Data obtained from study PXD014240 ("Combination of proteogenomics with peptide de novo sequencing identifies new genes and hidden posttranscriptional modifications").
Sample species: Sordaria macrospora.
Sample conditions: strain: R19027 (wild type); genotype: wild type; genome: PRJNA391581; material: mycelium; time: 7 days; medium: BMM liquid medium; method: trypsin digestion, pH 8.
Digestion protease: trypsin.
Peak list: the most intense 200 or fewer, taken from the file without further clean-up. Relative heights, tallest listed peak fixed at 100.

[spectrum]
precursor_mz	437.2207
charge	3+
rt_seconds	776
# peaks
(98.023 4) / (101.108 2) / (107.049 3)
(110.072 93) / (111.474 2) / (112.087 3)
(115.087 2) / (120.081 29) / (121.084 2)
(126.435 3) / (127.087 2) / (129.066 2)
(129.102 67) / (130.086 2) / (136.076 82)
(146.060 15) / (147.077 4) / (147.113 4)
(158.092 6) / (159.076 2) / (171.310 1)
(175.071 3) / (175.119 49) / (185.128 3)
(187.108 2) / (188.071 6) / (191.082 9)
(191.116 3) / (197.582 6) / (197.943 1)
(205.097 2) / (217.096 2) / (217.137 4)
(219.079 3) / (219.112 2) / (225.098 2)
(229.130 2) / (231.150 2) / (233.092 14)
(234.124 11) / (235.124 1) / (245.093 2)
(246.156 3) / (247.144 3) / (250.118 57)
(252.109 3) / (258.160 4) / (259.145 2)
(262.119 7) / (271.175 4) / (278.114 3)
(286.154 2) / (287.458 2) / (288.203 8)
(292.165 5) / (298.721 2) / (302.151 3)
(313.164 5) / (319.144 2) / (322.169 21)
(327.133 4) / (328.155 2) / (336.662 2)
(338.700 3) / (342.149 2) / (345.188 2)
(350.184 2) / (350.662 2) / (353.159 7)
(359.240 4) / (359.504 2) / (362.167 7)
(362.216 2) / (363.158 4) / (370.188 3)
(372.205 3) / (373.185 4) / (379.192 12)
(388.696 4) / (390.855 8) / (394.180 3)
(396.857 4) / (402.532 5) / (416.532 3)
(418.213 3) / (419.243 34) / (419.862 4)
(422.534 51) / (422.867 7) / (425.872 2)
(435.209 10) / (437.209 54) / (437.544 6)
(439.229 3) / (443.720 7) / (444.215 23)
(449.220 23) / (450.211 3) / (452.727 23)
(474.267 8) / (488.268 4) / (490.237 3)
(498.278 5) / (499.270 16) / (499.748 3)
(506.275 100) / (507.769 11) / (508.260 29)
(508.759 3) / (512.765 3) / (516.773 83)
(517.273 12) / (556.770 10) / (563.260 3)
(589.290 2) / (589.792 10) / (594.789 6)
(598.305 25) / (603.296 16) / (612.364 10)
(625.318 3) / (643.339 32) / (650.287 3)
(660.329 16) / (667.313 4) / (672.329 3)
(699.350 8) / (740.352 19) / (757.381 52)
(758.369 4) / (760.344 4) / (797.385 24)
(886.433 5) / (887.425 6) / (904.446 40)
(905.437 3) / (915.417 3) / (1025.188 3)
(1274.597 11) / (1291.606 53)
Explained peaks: 101.108 -> K immonium, 110.072 -> H immonium, 112.087 -> R-NH3 immonium, 120.081 -> F immonium, 121.084 -> F immonium M+1, 136.076 -> Y immonium, 158.092 -> y1-NH3, 175.119 -> y1, 219.079 -> internal SM, 225.098 -> internal HS, 234.124 -> internal FN-CO, 235.124 -> internal FN-CO M+1, 250.118 -> a2, 252.109 -> internal NH, 262.119 -> internal FN, 271.175 -> y2-NH3, 278.114 -> b2, 288.203 -> y2, 292.165 -> internal YK, 302.151 -> y7+++, 313.164 -> y5-H2O++, 322.169 -> y5++, 370.188 -> y6-H2O++, 379.192 -> y6++, 394.180 -> b6-NH3++, 419.243 -> y3, 443.720 -> y7-H2O++, 444.215 -> y7-NH3++, 452.727 -> y7++, 488.268 -> y4-H2O, 506.275 -> y4, 507.769 -> y8-H2O++, 508.260 -> y8-NH3++, 508.759 -> y8-NH3++ M+1, 516.773 -> y8++, 517.273 -> y8++ M+1, 589.792 -> y9-NH3++, 598.305 -> y9++, 625.318 -> y5-H2O, 643.339 -> y5, 650.287 -> b5-NH3, 667.313 -> b5, 740.352 -> y6-NH3, 757.381 -> y6, 886.433 -> y7-H2O, 887.425 -> y7-NH3, 904.446 -> y7
Assignment: NYKFNHSMIR [very strong, 99%]
Precursor mass error: +0.4 ppm
Matched intensity: 59%
Bond coverage: 9 of 9
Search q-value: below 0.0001
Protein match: Lactoylglutathione lyase (SMACR_03451, A0A8S8ZWS3)
Protein positions: 46-55
Stretches of unproven order: none
Probably mixed in: HKTSLHMIHGEDIAR, 4+, precursor 436.98. Ions: 246.156 -> y2, 359.240 -> y3, 474.267 -> y4, 660.329 -> y6, 797.385 -> y7